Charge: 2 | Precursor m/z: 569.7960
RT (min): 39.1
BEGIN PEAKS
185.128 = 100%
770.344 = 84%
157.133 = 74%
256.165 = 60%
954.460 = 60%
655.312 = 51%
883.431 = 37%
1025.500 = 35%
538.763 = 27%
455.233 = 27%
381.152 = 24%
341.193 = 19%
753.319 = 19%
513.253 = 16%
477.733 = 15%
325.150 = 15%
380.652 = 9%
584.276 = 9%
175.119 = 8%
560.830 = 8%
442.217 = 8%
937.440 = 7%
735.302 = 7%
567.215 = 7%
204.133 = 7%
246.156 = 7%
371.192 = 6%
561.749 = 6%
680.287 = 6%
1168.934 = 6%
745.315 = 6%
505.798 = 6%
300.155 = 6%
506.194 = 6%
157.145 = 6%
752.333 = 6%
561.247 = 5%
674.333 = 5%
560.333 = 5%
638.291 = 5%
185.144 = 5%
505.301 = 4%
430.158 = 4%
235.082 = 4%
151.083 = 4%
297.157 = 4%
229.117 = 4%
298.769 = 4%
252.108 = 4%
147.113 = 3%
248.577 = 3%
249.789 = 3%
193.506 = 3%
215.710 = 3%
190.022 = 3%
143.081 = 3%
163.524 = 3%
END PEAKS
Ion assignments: 147.11 y1 | 204.13 y2 | 341.19 y3 | 455.23 y4 | 584.28 y5 | 655.31 y6 | 770.34 y7 | 883.43 y8 | 442.22 y8(2+) | 954.46 y9 | 477.73 y9(2+) | 1025.50 y10 | 513.25 y10(2+) | 185.13 b2 | 256.17 b3 | 638.29 y6-NH3 | 752.33 y7-H2O | 753.32 y7-NH3 | 937.44 y9-NH3 | 157.13 a2 | 143.08 int(AA) | 229.12 int(LD) | 252.11 int(NH) | 300.16 int(ALD) | 371.19 int(AALD) | 381.15 int(ENH) | 430.16 int(DAEN)
Peptide matches:
* IAALDAENHGK (confidence 99%)
Mods: none; Bond coverage: 10 of 10; Residues the ladder does not order: none

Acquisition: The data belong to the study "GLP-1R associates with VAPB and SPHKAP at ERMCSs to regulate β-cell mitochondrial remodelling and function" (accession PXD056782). Organism of origin: Rattus norvegicus. Sample conditions: material: beta cell line (insulinoma cells); extract: anti-FLAG co-immunoprecipitate, on-bead tryptic digest. Digestion of the proteins employed trypsin. Spectra were acquired by HCD fragmentation; the instrument was Q Exactive.